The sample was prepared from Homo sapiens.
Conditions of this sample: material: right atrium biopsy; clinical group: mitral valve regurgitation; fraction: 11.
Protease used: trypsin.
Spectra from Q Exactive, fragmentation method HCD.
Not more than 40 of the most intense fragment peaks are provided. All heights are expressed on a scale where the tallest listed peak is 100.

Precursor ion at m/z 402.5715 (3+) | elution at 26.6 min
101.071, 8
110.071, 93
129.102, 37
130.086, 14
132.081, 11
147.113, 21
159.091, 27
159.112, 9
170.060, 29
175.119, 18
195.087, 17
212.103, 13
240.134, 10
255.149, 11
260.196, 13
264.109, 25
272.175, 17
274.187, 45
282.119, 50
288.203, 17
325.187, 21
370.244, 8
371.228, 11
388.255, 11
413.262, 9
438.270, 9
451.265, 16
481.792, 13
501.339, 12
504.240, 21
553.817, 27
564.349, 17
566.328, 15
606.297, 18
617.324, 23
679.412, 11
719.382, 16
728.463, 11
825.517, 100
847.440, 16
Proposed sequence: VSGHPNIIQLK
How sure: almost certain, 99%
Modifications: none
Formula: C54H92N16O15
Monoisotopic mass: 1204.6928 Da
Precursor error: -0.1 ppm
Matched intensity: 61%
Backbone bonds with an ion: 8 of 10
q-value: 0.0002
From protein: Phosphorylase b kinase gamma catalytic chain, skeletal muscle/heart isoform (PHKG1, Q16816)
Interpreted peaks:
101.071, 8 = imm(Q)
110.071, 93 = imm(H)
129.102, 37 = y1-H2O
130.086, 14 = y1-NH3
132.081, 11 = ?
147.113, 21 = y1
159.091, 27 = ?
159.112, 9 = a2
170.060, 29 = ?
175.119, 18 = ?
195.087, 17 = ?
212.103, 13 = ?
240.134, 10 = ?
255.149, 11 = ?
260.196, 13 = y2
264.109, 25 = internal SGH-H2O
272.175, 17 = ?
274.187, 45 = ?
282.119, 50 = internal SGH
288.203, 17 = ?
325.187, 21 = internal PNI
370.244, 8 = y3-H2O
371.228, 11 = y3-NH3
388.255, 11 = y3
413.262, 9 = y7++
438.270, 9 = internal PNII
451.265, 16 = ?
481.792, 13 = y8++
501.339, 12 = y4
504.240, 21 = ?
553.817, 27 = y10++
564.349, 17 = ?
566.328, 15 = internal PNIIQ
606.297, 18 = ?
617.324, 23 = ?
679.412, 11 = internal PNIIQL
719.382, 16 = ?
728.463, 11 = y6
825.517, 100 = y7
847.440, 16 = ?